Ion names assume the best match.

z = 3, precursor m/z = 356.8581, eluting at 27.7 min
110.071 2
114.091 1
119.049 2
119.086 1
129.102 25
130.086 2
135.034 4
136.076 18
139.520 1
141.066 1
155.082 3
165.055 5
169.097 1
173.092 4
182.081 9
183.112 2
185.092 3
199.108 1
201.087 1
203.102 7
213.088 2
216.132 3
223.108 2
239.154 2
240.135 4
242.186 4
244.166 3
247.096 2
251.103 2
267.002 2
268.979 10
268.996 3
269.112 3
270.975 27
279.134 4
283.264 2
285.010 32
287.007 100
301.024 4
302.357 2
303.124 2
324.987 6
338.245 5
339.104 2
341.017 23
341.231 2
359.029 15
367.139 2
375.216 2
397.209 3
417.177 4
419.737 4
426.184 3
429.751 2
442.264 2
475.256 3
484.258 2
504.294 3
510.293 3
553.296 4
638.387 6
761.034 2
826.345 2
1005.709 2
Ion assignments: y1 = 182.081 | y2 = 269.112 | y3 = 397.209 | y3²⁺ = 199.108 | y4 = 510.293 | y5 = 638.387 | y7²⁺ = 419.737 | y8²⁺ = 484.258 | y2-H2O = 251.103 | y6-H2O²⁺ = 375.216 | y8-H2O²⁺ = 475.256 | b2-H2O = 213.088 | a2 = 203.102 | imm(Y) = 136.076
Possible identities:
* TEAEKLKSY | 99%
Monoisotopic mass: 1067.5499 Da
Intensity explained: 16%
Cleavages seen: 7 of 8
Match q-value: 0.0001
From protein: Protein lin-9 homolog (LIN9, Q5TKA1)
Protein's organism: Homo sapiens
Measured neutral mass: 1067.552 Da
Residues whose order the peaks leave open: A3-E4

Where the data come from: Sample origin: Homo sapiens. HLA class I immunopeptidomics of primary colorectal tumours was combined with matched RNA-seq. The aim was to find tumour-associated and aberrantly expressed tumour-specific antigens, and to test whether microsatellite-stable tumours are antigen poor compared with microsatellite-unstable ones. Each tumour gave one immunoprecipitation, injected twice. Recorded for this sample: material: primary tumor tissue (sigmoid colon); clinical group: colon adenocarcinoma; extract: HLA class I peptides (W6/32 immunoprecipitation). Digestion: none; peptides measured without protease treatment. Instrument: Orbitrap Ascend.